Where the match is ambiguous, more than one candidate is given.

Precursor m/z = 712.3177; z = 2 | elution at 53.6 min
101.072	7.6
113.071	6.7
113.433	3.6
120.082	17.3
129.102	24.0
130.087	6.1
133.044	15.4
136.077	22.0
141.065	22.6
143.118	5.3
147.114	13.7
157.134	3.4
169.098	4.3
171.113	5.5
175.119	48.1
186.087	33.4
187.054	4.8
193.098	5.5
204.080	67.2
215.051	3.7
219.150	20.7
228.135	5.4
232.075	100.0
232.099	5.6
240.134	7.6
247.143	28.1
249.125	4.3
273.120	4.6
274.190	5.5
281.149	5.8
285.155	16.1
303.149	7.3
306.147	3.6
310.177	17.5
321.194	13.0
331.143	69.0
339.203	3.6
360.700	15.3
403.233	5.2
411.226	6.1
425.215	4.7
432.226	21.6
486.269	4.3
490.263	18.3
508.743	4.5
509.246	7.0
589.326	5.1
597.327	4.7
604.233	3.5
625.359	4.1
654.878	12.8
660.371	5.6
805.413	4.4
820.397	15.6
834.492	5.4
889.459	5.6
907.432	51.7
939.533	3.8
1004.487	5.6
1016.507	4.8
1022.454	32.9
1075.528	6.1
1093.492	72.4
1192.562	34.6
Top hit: C[Carbamidomethyl]AVADSC[Carbamidomethyl]AVSIDR (confidence 99%)
Modified residues: carbamidomethylation on C1 and carbamidomethylation on C7; Chemical formula: C55H94N18O22S2; Calculated monoisotopic mass: 1422.6231 Da; Share of listed intensity explained: 57%; Bonds covered: 10 of 12; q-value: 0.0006; Observed mass: 1422.621 Da; Order not shown by the fragments: C1-A2, I11-D12
Matched peaks: 175.119: y1, 403.233: y3, 490.263: y4, 589.326: y5, 660.371: y6, 820.397: y7, 907.432: y8, 1022.454: y9, 1093.492: y10, 1192.562: y11, 232.075: b2, 331.143: b3, 604.233: b6, 273.120: y2-NH3, 133.044: a1, 204.080: a2, 303.149: a3, 143.118: int(AV-CO), 171.113: int(AV)

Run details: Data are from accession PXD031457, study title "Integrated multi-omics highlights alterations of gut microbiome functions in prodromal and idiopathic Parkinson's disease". The sample: organism: human gut metagenome; material: feces. Protease: trypsin. The instrument used was Q Exactive HF.